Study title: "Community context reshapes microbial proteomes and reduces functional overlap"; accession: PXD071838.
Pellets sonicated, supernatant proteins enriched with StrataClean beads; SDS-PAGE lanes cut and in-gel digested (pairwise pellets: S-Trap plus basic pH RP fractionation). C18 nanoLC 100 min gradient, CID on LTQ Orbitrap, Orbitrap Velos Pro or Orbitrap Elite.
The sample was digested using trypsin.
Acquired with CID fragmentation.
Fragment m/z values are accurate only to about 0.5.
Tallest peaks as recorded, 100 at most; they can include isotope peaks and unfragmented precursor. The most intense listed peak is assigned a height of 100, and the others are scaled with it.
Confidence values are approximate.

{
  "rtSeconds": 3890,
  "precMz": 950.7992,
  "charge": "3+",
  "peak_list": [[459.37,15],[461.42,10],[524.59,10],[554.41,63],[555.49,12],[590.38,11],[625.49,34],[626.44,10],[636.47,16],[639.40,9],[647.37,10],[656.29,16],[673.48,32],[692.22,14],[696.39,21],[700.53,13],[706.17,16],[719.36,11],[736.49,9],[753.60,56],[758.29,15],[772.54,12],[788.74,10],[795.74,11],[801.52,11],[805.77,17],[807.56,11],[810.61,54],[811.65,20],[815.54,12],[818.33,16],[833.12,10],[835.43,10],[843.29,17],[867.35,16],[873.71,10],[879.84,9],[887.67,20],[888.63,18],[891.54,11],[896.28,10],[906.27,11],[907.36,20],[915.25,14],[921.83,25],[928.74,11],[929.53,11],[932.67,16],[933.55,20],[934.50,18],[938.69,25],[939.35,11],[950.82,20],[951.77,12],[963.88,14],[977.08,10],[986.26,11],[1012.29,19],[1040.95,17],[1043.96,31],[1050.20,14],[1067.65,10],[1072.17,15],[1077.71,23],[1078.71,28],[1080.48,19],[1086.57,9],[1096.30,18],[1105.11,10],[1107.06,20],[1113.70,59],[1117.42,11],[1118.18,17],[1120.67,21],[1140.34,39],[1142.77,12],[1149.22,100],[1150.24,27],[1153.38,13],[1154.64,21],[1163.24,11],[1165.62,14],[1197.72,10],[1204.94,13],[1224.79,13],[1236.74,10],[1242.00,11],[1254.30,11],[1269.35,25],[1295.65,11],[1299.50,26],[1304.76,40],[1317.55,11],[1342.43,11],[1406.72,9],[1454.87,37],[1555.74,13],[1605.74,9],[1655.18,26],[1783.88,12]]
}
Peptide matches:
1. NYTITVN(deam)GNVYDVTVEEGAGGAAPAAAPK - 85%
2. NYTITVNGN(deam)VYDVTVEEGAGGAAPAAAPK - 5%
The peaks do not settle the modification site.
Modified residues: deamidation on N7 | Calculated mass: 2849.3719 Da | Intensity explained: 34% | Bonds covered: 12 of 28 | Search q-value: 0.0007 | Protein: Biotin-requiring enzyme (SAMN02745229_02301, A0A1M5ZIS0) | Protein positions: 3-31 | Organism: Butyrivibrio fibrisolvens | Observed mass: 2849.376 Da | Order taken from the database: N1-T3, I4-V6, G8-V10, Y11-V13, T14-E16, G18-A19, G21-A22, A25-K29
Fragment assignments for the first candidate: y6 (554.41); y7 (625.49); y9 (753.60); y10 (810.61); y12 (938.69); y13 (1067.65); y19 2+ (887.67); y23 2+ (1080.48); y26 2+ (1236.74); b7 (807.56); b10 (1077.71); b13 (1454.87); b22 2+ (1113.70); b23 2+ (1149.22); b24 2+ (1197.72); b19-H2O 2+ (1012.29); b23-H2O 2+ (1140.34); y6 isotope (555.49); y7 isotope (626.44); y10 isotope (811.65)